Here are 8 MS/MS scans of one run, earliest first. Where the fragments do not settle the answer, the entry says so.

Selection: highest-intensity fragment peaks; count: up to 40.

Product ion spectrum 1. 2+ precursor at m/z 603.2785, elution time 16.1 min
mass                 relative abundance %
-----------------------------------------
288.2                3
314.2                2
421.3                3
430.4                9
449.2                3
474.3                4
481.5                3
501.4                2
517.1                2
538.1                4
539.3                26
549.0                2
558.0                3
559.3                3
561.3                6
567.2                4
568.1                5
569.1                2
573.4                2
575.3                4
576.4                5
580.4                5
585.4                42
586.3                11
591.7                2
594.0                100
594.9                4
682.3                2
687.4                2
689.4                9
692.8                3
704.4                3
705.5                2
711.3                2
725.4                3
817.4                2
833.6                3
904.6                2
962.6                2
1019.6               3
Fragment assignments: y(4) = 474.3, b(5) = 517.1, y(5) = 561.3, parent-H2O++ = 594.0, y(7) = 689.4, a(8) = 704.4, y(8) = 817.4, y(10) = 1019.6
Call: SVDSQGASGQNR - very strong, 99%
Mods: none; Chemical formula: C45H76N18O21; Precursor mass error: -0.7 ppm; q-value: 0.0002; Source protein: Molybdopterin molybdenumtransferase (moeA, P65407); Protein positions: 65-76

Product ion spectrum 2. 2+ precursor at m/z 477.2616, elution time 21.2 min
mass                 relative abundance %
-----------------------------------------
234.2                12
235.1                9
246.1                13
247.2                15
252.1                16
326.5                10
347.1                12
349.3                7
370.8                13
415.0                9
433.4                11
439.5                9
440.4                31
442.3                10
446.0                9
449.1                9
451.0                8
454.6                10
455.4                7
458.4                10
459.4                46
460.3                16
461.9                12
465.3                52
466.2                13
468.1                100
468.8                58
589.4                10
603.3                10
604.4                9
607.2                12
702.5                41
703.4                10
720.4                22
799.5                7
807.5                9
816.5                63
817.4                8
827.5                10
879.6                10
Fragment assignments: y(2) = 234.2, b(2) = 252.1, y(3) or b(3)-H2O = 347.1, parent-H2O++ = 468.1, y(5) = 589.4, b(5) = 607.2, y(6) = 702.5, y(6) iso1 = 703.4, b(6) = 720.4, y(7)-NH3 = 799.5, b(7) = 807.5, y(7) = 816.5, y(7) iso1 = 817.4
Call: HNLNQLSK - very strong, 99%
Mods: none; Chemical formula: C40H68N14O13; Precursor mass error: -0.4 ppm; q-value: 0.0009; Source protein: YhaN AAA domain-containing protein (NWMN_1735, A0A0H3K8Z9); Protein positions: 227-234

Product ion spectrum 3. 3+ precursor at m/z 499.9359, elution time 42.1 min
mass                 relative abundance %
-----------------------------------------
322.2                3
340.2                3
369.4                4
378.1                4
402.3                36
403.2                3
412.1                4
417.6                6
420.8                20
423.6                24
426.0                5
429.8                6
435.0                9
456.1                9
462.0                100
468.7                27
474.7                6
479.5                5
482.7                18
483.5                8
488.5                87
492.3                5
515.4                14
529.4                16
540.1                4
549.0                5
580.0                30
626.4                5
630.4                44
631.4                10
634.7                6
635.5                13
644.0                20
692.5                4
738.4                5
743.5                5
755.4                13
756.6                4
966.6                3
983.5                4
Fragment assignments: b(3)-H2O = 322.2, b(3) = 340.2, y(4) = 402.3, y(4) iso1 = 403.2, b(8)++ = 435.0, y(13)+++ = 462.0, y(5) = 515.4, y(10)++ = 529.4, b(10)++ = 549.0, y(11)++ = 580.0, b(6) = 626.4, y(6) = 630.4, y(6) iso1 = 631.4, y(12)++ = 644.0, y(13)++ = 692.5, y(7) = 743.5, b(7) = 755.4, b(7) iso1 = 756.6, b(9) = 983.5
Call: NPQTGKEIDIPASK - very strong, 99%
Mods: none; Chemical formula: C64H108N18O23; Precursor mass error: +1.6 ppm; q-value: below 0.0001; Source protein: DNA-binding protein HU (hup, Q99U17); Protein positions: 62-75

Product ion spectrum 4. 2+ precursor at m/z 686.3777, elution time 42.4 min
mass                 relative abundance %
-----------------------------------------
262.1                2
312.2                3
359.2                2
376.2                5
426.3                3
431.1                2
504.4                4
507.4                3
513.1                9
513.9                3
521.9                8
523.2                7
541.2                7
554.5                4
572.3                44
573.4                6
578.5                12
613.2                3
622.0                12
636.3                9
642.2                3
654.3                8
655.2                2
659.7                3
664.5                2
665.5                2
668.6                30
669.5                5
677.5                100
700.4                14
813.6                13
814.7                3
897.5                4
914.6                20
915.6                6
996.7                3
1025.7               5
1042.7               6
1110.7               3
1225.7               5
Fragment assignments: y(2) = 262.1, b(3)-H2O = 312.2, y(3)-NH3 = 359.2, y(3) = 376.2, y(9)-H2O++ = 513.1, y(9)++ = 521.9, b(5)-H2O = 541.2, y(5)-H2O = 554.5, y(5) = 572.3, y(5) iso1 = 573.4, y(10)++ = 578.5, y(11)++ = 622.0, b(6)-H2O = 654.3, b(6)-H2O iso1 = 655.2, parent-H2O++ = 677.5, y(6) = 700.4, y(7) = 813.6, y(7) iso1 = 814.7, y(8) = 914.6, y(8) iso1 = 915.6, b(9) = 996.7, y(9) = 1042.7, b(10) = 1110.7
Call: ESIQTLKPVNDK - very strong, 99%
Mods: none; Chemical formula: C59H102N16O21; Precursor mass error: +0.2 ppm; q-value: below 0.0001; Source protein: 5-methyltetrahydrofolate-homocysteine methyltransferase (metH, A0A0H3KAS5); Protein positions: 280-291

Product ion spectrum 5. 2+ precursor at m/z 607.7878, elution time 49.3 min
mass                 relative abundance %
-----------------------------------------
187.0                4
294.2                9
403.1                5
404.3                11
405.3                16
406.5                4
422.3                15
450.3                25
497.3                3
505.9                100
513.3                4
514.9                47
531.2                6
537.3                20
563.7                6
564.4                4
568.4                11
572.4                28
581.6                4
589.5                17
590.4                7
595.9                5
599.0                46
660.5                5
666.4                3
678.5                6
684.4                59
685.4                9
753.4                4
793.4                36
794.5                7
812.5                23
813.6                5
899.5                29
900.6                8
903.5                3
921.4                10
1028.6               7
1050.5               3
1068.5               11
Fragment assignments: b(2) = 187.0, y(2) = 294.2, b(4) = 403.1, y(3)-H2O = 404.3, y(3)-NH3 = 405.3, y(3) = 422.3, y(7)++ = 450.3, y(8)-H2O++ = 505.9, b(5)-H2O = 513.3, y(8)++ = 514.9, b(5) = 531.2, y(4) = 537.3, y(9)++ = 572.4, parent-H2O++ = 599.0, b(6)-H2O = 660.5, y(5)-H2O = 666.4, b(6) = 678.5, y(5) = 684.4, y(5) iso1 = 685.4, b(7) = 793.4, y(6) = 812.5, y(6) iso1 = 813.6, y(7) = 899.5, y(7) iso1 = 900.6, b(8)-H2O = 903.5, b(8) = 921.4, y(8) = 1028.6, b(9)-H2O = 1050.5, b(9) = 1068.5
Call: ADESKFDQFK - very strong, 99%
Mods: none; Chemical formula: C54H79N13O19; Precursor mass error: -0.4 ppm; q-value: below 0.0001; Source protein: UPF0337 protein SAV1625 (SAV1625, Q99TM4); Protein positions: 2-11

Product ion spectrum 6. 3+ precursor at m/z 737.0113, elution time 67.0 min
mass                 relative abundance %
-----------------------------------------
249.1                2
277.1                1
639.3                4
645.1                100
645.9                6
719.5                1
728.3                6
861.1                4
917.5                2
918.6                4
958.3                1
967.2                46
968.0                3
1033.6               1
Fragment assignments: b(2) = 277.1, y(17)+++ = 645.1, y(15)++ = 861.1, y(16)++ = 918.6, y(17)++ = 967.2
Call: YLPDGSDNPDFNPNKPQYK - weak, 60% or anything else - weak, 40%

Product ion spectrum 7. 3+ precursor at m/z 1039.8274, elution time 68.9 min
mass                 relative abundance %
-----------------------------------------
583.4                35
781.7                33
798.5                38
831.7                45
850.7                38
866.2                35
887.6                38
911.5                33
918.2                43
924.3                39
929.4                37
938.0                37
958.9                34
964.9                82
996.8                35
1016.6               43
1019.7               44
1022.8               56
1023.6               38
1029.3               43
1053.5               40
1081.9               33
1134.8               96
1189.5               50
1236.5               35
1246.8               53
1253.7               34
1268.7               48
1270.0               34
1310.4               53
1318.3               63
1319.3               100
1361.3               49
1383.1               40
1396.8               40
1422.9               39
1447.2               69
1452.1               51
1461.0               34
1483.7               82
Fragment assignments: b(14)++ = 781.7, y(21)++ = 1134.8
Call: VKAGEYSDC[Carbamidomethyl]HDADLVVIC[Carbamidomethyl]AGAAQKPGETR - weak, 60% or anything else - weak, 40%

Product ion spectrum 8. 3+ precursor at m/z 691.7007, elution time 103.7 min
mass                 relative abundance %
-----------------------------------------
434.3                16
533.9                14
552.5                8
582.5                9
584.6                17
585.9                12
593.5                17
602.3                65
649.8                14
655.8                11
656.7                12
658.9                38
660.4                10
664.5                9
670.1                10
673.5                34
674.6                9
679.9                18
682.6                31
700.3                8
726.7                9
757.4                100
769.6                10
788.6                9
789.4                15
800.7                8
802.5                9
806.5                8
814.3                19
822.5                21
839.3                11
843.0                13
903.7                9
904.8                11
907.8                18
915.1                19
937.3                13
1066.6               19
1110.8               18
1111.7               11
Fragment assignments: y(16)+++ = 582.5, b(11)-H2O++ = 593.5, b(11)++ = 602.3, b(12)++ = 658.9, y(6) = 660.4, y(7) = 757.4, y(17)++ = 937.3
Call: TVQEAKDFVNALPTLPDSK - strong, 90%
Mods: none; Chemical formula: C92H149N23O31; Precursor mass error: +0.6 ppm; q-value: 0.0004; Source protein: Triosephosphate isomerase (tpiA, A6QF83); Protein positions: 15-33

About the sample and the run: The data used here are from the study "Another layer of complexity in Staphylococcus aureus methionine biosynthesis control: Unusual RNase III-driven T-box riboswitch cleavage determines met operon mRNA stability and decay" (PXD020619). Material from Staphylococcus aureus subsp. aureus str. Newman was analysed. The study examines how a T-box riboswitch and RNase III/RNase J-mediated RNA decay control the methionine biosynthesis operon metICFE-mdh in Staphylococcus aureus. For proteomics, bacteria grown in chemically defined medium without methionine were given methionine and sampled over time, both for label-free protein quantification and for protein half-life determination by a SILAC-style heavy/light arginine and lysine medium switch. Enzymatic digestion was performed using trypsin. For these spectra the fragmentation method was CID. Fragments were measured at unit resolution, so match them within 0.5 m/z.